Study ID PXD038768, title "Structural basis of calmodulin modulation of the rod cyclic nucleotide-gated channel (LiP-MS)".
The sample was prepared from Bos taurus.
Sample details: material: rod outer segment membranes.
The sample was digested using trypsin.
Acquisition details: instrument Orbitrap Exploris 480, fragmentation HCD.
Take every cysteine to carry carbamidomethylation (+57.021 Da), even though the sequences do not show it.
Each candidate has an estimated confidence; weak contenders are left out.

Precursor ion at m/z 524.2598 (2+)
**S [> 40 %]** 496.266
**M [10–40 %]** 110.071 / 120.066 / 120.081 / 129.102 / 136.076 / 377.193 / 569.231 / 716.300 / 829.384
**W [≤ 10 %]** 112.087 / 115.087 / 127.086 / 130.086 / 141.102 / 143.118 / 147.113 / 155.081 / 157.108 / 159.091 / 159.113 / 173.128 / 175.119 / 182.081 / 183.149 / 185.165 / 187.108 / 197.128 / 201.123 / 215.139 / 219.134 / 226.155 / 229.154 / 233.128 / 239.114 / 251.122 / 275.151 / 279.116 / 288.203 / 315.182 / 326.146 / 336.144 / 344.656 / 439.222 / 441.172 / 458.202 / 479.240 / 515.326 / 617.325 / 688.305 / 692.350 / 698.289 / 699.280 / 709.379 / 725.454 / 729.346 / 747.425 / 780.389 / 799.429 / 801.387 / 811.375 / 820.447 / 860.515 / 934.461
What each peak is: 120.066 -> y1+ +T; 219.134 -> y2+ +V; 239.114 -> b2+ +TH; 326.146 -> b3+ +S; 441.172 -> b4+ +D; 569.231 -> b5+ +Q; 716.300 -> b6+ +F; 829.384 -> b7+ +L; 201.123 -> y2-H2O+; 698.289 -> b6-H2O+; 699.280 -> b6-NH3+; 811.375 -> b7-H2O+; 688.305 -> a6+; 801.387 -> a7+; 110.071 -> imm(H); 120.081 -> imm(F)
Possible sequences:
* THSDQFLVT, 0.99
Mods: none | Molecular formula: C46H70N12O16 | Share of listed intensity explained: 39% | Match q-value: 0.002 | Protein match: ATP synthase F(1) complex subunit gamma, mitochondrial (ATP5F1C, P05631) | Location: 144-152 | Taxon: Bos taurus